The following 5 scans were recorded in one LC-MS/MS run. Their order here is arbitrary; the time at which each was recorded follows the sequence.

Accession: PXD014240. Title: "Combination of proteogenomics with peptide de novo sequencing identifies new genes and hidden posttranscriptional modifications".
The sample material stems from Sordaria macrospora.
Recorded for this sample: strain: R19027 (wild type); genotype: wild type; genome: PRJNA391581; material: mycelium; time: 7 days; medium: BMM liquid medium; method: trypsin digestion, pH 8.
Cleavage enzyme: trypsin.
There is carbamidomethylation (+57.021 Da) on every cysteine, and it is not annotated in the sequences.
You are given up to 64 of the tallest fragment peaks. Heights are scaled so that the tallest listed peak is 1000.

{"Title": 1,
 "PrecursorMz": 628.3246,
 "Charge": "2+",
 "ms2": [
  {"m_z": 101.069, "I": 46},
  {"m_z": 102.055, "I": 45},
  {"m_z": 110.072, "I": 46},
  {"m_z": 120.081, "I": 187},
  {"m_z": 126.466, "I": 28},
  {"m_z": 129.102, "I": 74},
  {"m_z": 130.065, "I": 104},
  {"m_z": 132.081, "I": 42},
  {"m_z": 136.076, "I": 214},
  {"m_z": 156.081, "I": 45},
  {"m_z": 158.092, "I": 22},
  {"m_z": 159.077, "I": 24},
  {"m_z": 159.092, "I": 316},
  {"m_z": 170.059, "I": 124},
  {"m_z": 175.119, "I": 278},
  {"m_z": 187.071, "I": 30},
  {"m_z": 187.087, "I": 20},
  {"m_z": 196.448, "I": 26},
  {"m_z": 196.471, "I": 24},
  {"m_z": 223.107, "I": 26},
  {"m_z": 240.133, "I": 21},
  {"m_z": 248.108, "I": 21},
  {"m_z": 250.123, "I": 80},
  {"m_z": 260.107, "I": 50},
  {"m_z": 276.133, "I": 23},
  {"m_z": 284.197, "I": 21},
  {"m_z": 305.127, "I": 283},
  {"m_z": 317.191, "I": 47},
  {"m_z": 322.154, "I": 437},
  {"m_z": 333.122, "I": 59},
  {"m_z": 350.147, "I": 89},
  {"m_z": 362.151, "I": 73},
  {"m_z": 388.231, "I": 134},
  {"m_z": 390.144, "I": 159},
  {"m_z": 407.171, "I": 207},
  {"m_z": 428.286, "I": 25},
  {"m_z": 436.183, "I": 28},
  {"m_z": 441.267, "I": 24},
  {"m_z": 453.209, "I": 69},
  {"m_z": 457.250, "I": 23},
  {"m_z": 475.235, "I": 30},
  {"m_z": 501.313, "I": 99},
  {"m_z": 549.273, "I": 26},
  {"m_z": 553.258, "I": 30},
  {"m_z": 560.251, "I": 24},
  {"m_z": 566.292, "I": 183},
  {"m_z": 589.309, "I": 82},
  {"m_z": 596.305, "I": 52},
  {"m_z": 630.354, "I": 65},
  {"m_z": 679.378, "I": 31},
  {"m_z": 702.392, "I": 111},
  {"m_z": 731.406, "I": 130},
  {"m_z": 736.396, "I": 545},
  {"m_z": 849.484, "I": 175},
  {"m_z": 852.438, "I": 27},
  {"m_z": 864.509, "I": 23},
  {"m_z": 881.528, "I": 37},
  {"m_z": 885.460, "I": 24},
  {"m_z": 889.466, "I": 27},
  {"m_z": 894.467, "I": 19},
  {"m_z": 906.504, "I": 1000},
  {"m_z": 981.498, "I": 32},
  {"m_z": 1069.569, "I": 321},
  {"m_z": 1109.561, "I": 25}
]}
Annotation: 175.119 y1 +R; 453.209 y3 +YD; 566.292 y4 +L; 679.378 y5 +I; 736.396 y6 +G; 849.484 y7 +I; 906.504 y8 +G; 1069.569 y9 +Y; 350.147 b2 +WY; 407.171 b3 +G; 158.092 y1-NH3; 436.183 y3-NH3; 322.154 a2; 284.197 internal-IGI; 136.076 Y immonium; 159.092 W immonium
Best candidate: WYGIGILYDR [99%]
Eluted at 72.2 min

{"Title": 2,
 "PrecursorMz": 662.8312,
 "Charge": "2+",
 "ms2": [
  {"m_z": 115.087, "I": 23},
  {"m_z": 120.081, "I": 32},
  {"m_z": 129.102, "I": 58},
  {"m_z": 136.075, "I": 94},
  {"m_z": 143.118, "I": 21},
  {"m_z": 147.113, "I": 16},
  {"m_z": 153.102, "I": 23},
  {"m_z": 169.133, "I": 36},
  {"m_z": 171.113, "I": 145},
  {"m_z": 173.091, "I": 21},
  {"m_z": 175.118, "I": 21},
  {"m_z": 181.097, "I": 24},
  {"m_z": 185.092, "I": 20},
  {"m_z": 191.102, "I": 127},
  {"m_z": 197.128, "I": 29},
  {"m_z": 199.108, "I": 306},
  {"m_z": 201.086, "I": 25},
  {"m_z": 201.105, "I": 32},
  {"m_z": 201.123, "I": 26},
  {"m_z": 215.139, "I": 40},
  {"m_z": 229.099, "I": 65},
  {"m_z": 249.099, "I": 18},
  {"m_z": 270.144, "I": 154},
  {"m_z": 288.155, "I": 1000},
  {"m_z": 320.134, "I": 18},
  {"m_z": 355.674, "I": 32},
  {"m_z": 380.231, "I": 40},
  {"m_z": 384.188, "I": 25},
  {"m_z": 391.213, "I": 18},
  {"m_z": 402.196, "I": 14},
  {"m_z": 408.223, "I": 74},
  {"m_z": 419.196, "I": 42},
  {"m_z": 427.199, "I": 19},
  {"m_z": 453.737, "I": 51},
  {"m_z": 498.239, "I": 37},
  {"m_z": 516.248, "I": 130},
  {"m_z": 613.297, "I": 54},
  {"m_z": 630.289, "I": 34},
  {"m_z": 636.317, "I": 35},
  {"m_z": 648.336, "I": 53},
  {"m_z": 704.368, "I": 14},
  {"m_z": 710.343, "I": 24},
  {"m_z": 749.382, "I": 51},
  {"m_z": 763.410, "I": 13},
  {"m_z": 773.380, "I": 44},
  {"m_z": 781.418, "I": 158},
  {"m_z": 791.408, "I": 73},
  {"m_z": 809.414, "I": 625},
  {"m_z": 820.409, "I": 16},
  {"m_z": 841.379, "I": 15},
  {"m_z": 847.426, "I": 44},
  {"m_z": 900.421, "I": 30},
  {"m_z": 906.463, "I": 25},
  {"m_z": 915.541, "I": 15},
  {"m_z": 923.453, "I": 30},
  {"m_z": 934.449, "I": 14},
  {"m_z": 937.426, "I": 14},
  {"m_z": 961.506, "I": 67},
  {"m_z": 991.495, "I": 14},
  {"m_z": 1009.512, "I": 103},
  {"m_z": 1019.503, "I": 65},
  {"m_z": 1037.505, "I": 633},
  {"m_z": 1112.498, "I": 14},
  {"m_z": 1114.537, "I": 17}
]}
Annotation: 191.102 y2 +TA; 288.155 y3 +P; 419.196 y4 +M; 516.248 y5 +P; 402.196 b4; 613.297 b7 +PGG; 710.343 b8 +P; 355.674 b8++; 809.414 b9 +V; 906.463 b10 +P; 453.737 b10++; 1037.505 b11 +M; 173.091 y2-H2O; 270.144 y3-H2O; 498.239 y5-H2O; 384.188 b4-H2O; 791.408 b9-H2O; 1019.503 b11-H2O; 781.418 a9; 1009.512 a11; 169.133 internal-PV-CO; 171.113 internal-PT-CO; 181.097 internal-PT-H2O; 185.092 internal-SP; 197.128 internal-PV; 199.108 internal-PT; 201.105 internal-PM-CO; 229.099 internal-PM; 408.223 internal-PGGPV; 427.199 internal-PMPT
Best candidate: KADSPGGPVPMPTA [99%]
Eluted at 38.8 min

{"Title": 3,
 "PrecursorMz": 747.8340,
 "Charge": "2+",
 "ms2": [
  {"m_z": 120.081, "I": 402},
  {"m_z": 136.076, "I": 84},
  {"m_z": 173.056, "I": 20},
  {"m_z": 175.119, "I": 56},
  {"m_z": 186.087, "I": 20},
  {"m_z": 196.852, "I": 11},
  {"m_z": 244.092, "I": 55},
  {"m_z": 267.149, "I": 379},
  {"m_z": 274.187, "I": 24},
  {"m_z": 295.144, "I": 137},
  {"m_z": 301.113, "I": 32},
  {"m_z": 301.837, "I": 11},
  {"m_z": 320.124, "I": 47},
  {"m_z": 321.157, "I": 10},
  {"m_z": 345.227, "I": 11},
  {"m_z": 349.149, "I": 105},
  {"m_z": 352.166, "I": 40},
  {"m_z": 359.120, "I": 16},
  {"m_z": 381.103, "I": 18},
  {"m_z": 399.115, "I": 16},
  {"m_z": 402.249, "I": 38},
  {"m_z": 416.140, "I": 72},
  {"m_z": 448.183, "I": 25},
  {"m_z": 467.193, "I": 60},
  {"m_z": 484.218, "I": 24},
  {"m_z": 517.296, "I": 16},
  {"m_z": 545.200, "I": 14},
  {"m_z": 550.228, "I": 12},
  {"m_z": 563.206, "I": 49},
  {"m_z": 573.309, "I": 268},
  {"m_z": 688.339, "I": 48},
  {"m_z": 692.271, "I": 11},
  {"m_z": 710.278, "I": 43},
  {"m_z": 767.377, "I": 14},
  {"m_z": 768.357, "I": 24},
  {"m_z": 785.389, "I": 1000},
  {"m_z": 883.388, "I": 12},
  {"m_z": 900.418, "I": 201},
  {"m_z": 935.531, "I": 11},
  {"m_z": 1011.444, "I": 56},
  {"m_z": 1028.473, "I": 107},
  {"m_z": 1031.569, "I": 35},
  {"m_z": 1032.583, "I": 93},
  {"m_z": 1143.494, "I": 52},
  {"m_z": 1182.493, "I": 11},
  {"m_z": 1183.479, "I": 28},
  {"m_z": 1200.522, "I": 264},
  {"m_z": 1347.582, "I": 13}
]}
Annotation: 175.119 y1 +R; 274.187 y2 +V; 345.227 y3 +A; 402.249 y4 +G; 573.309 y6 +GN; 688.339 y7 +N[Deamidated]; 785.389 y8 +P; 900.418 y9 +D; 1028.473 y10 +Q; 1143.494 y11 +D; 1200.522 y12 +G; 1347.582 y13 +F; 295.144 b2 +FF; 352.166 b3 +G; 467.193 b4 +D; 710.278 b6 +QD; 768.357 y8-NH3; 883.388 y9-NH3; 1011.444 y10-NH3; 692.271 b6-H2O; 267.149 a2; 173.056 internal-GD; 244.092 internal-DQ; 301.113 internal-GDQ; 320.124 internal-FGD; 359.120 internal-DQD; 416.140 internal-GDQD; 448.183 internal-FGDQ; 120.081 F immonium
Best candidate: FFGDQDPN[Deamidated]GNGAVR [98%]
Eluted at 35.9 min

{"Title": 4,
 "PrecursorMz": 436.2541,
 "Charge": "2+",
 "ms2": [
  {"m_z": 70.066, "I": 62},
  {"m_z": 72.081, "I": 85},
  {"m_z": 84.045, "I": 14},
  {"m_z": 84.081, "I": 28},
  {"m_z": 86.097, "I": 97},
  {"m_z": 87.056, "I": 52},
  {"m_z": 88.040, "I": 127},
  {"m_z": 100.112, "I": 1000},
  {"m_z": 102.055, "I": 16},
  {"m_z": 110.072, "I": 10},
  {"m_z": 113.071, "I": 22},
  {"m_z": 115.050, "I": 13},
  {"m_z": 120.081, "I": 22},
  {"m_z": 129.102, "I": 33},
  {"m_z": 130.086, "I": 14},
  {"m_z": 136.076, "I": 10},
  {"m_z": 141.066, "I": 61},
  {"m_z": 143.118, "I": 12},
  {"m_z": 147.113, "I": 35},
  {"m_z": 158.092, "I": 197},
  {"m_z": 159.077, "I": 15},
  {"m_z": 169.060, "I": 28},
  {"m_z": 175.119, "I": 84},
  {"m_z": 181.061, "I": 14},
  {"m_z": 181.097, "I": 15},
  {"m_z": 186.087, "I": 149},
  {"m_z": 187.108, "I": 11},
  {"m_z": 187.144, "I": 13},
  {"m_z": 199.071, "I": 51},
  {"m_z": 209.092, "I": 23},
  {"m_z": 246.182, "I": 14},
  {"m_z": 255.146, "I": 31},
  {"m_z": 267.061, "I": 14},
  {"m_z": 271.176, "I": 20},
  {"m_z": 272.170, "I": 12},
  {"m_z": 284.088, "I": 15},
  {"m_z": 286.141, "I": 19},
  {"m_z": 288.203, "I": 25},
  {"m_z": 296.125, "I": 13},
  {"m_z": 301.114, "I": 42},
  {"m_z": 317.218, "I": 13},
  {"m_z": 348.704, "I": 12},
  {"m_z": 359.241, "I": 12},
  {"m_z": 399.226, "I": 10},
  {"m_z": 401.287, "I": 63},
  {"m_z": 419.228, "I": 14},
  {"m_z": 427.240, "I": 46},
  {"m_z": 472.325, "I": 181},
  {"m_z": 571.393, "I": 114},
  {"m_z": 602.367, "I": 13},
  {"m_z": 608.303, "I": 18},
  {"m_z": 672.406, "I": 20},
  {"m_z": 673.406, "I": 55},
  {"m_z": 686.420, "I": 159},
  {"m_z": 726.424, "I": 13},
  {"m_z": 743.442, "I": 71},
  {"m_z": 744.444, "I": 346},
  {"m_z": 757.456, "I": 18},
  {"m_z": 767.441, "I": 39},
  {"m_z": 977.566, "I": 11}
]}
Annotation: 175.119 y1 +R; 288.203 y2 +L; 401.287 y3 +L; 472.325 y4 +A; 571.393 y5 +V; 686.420 y6 +D; 757.456 y7 +A; 186.087 b2 +NA; 301.114 b3 +D; 271.176 y2-NH3; 169.060 b2-NH3; 284.088 b3-NH3; 87.056 a1; 158.092 a2; 286.141 internal-ADV; 399.226 internal-DVAL; 72.081 V immonium; 86.097 L/I immonium; 88.040 D immonium
Best candidate: NADVALLR [99%]
Eluted at 32.0 min

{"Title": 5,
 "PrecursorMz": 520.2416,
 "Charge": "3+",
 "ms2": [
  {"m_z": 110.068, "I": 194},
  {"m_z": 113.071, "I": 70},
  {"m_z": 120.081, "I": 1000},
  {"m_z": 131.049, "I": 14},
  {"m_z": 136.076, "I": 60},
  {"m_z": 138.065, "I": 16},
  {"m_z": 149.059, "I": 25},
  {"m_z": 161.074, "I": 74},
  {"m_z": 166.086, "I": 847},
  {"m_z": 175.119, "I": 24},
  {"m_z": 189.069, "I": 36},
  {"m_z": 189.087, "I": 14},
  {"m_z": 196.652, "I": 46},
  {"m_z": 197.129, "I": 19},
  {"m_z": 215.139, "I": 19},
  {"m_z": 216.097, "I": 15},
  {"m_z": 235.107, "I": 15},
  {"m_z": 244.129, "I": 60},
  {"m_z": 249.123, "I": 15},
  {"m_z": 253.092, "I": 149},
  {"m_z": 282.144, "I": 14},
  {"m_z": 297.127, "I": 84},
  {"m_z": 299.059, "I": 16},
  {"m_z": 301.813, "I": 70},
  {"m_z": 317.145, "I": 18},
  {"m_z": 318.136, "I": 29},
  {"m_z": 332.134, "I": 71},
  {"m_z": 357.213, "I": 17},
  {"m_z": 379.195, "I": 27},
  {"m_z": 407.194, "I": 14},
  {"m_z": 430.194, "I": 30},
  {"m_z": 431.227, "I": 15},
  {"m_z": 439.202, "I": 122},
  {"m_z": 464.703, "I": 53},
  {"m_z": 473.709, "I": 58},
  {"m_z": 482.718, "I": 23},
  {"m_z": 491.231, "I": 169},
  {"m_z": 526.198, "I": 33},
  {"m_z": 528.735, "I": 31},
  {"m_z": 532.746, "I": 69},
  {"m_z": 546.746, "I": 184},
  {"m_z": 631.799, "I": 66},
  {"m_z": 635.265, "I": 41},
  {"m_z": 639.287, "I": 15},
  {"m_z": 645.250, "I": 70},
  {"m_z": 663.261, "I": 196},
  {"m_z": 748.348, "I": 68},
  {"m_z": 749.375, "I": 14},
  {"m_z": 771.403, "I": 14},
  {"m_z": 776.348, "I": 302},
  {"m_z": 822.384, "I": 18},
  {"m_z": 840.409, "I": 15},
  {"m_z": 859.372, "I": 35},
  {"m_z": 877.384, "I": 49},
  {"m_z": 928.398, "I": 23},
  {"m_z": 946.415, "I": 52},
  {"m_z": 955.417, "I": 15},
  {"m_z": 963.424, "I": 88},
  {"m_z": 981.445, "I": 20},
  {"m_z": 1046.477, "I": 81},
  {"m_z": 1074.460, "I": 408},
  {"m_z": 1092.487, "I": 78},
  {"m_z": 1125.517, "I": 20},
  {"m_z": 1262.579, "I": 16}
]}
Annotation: 166.086 y1 +F; 297.127 y2 +M; 253.092 b2 +HD; 526.198 b4 +WS; 663.261 b5 +H; 332.134 b5++; 776.348 b6 +I; 877.384 b7 +T; 439.202 b7++; 482.718 b8++ +S; 1092.487 b9 +Q; 546.746 b9++; 1262.579 b11 +IG; 631.799 b11++; 645.250 b5-H2O; 859.372 b7-H2O; 430.194 b7-H2O++; 946.415 b8-H2O; 473.709 b8-H2O++; 1074.460 b9-H2O; 635.265 a5; 748.348 a6; 161.074 internal-GM-CO; 189.069 internal-GM; 189.087 internal-TS; 197.129 internal-IT-H2O; 215.139 internal-IT; 216.097 internal-SQ; 317.145 internal-TSQ; 120.081 F immonium
Best candidate: HDWSHITSQIGMF [99%]
Eluted at 65.0 min